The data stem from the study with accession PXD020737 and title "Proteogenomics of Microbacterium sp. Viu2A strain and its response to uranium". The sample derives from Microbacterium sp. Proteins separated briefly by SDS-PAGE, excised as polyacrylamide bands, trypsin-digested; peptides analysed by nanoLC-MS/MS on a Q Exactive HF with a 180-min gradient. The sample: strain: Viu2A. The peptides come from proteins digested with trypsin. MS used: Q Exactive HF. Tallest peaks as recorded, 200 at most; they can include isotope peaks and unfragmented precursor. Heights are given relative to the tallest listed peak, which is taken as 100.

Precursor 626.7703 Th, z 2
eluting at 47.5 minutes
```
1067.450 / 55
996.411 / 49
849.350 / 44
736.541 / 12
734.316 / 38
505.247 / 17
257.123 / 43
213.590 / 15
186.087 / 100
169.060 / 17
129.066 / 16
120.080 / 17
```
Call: GQAFDNDSGWR
P(correct): 99%
Other contenders: none close
PTMs: none
Molecular formula: C53H73N17O19
Backbone bonds with an ion: 5 of 10
Neutral mass: 1251.526 Da
Order taken from the database: G1-Q2, N6-D7, S8-R11
Annotated peaks: 505.25 y4, 734.32 y6 +ND, 849.35 y7 +D, 996.41 y8 +F, 1067.45 y9 +A, 186.09 b2 +GQ, 257.12 b3 +A, 169.06 b2-NH3, 120.08 imm. F